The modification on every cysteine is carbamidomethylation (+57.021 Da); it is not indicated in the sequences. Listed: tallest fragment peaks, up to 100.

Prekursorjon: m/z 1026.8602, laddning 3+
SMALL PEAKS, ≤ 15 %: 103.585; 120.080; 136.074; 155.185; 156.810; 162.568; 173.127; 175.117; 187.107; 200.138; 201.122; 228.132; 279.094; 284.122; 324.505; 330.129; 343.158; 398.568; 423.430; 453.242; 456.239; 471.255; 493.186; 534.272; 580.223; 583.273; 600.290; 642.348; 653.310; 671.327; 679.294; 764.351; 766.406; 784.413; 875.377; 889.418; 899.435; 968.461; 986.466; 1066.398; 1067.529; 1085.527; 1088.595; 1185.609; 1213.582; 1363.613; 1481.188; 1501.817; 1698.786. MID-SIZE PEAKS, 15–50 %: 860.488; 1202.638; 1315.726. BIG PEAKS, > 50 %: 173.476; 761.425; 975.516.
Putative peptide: TVAQAEALDSVYDVDSVINLDVPFQTIR
Match probability: 99%
Alternative assignments: none close
PTMs: none | Mass error: +1.0 ppm | Intensity explained: 77% | Bonds covered: 17 of 27 | Observed mass: 3077.559 Da | Order not shown by the fragments: T1-V2, A3-A5, Y12-D13, V14-D15, S16-V17, P23-I27
Marked peaks: 120.080 (imm(F)) | 136.074 (imm(Y)) | 173.127 (a2) | 175.117 (y1) | 187.107 (int SV) | 200.138 (int IN-CO) | 201.122 (b2) | 228.132 (int IN) | 279.094 (int YD) | 343.158 (int NLD) | 453.242 (b5-H2O) | 456.239 (int INLD) | 471.255 (b5) | 493.186 (int YDVD) | 600.290 (b6) | 653.310 (b7-H2O) | 671.327 (b7) | 761.425 (y6) | 766.406 (b8-H2O) | 784.413 (b8) | 860.488 (y7) | 899.435 (b9) | 968.461 (b10-H2O) | 975.516 (y8) | 986.466 (b10) | 1067.529 (b11-H2O) | 1085.527 (b11) | 1088.595 (y9) | 1185.609 (y10-NH3) | 1202.638 (y10) | 1315.726 (y11) | 1363.613 (b13) | 1501.817 (y13)

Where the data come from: In terms of species, the sample is from Labeo rohita. Conditions of this sample: material: intestine tissue; treatment: vehicle (PBS injection); time: 48 hours post infection. Digestion enzyme: trypsin. The peptide ions were fragmented by HCD; the mass spectrometer was Orbitrap Fusion.